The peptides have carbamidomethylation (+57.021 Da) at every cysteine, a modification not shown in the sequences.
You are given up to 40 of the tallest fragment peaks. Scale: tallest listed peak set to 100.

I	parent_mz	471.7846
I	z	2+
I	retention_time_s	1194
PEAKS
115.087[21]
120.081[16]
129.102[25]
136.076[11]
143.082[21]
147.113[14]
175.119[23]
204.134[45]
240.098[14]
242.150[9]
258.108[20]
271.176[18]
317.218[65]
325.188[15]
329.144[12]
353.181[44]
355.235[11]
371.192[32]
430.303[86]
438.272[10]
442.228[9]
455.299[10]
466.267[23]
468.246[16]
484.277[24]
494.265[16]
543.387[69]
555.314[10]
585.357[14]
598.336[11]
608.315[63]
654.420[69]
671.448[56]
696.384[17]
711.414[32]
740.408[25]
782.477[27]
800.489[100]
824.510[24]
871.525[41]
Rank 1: ALADAAVLAK [50%]; else AALDAAVLAK [30%]
Ions assigned (top candidate): 129.10 -> y1-H2O+; 147.11 -> y1+; 353.18 -> b4-H2O+; 371.19 -> b4+; 430.30 -> y4+; 442.23 -> b5+; 871.53 -> y9+

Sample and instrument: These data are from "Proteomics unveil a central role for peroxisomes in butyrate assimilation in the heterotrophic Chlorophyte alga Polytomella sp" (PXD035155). The sample was prepared from Polytomella sp. SAG 198.80. Protein cleavage by trypsin. Instrument | Q Exactive HF.